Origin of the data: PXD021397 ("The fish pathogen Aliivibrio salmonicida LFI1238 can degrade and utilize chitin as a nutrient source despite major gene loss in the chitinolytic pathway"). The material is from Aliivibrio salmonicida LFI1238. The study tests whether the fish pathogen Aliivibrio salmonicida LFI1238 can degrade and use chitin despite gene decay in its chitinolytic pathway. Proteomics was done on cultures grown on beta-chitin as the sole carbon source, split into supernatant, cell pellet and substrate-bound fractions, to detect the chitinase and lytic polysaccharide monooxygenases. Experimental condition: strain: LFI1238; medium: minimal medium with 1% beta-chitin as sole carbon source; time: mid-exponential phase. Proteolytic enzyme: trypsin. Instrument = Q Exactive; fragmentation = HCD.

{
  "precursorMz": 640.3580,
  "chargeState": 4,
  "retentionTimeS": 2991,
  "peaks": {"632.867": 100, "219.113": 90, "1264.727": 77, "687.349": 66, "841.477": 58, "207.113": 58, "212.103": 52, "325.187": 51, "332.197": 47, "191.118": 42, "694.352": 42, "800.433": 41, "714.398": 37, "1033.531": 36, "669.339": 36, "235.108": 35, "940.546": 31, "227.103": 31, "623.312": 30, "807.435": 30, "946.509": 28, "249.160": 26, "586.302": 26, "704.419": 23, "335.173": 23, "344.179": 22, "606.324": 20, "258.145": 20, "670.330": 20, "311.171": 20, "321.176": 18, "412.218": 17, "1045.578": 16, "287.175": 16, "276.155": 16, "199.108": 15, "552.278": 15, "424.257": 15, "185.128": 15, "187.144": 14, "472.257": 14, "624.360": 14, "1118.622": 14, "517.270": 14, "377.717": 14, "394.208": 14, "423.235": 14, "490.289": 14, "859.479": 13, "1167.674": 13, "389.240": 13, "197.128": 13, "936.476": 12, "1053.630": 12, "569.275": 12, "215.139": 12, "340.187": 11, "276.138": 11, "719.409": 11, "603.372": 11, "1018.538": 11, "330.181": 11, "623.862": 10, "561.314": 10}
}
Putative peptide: KM[+15.9949]PVNTLFALYPNLVHTLTLEK (confidence 99%)
Share of listed intensity explained: 67%; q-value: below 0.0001; Protein match: Immunogenic protein (VSAL_I1229, B6EJP9); Protein's organism: Aliivibrio salmonicida; Neutral mass: 2557.403 Da
Explained peaks: internal-AL (185.128) | internal-TL-CO (187.144) | internal-FA-CO (191.118) | internal-PV (197.128) | internal-PN (212.103) | internal-TL (215.139) | internal-FA (219.113) | y2-H2O (258.145) | b2 (276.138) | y2 (276.155) | internal-PVN (311.171) | internal-PNL (325.187) | internal-LFA (332.197) | b6-H2O++ (335.173) | b6++ (344.179) | y3 (389.240) | internal-PVNT (412.218) | internal-PNLV (424.257) | b4 (472.257) | y4 (490.289) | internal-PNLVH (561.314) | b5-NH3 (569.275) | b5 (586.302) | y5 (603.372) | y11-H2O++ (623.862) | y11-NH3++ (624.360) | y11++ (632.867) | b6-H2O (669.339) | b6 (687.349) | y6 (704.419) | y12++ (714.398) | b7 (800.433) | y7 (841.477) | b15++ (859.479) | y8 (940.546) | b9 (1018.538) | y9 (1053.630) | y10 (1167.674) | y11 (1264.727)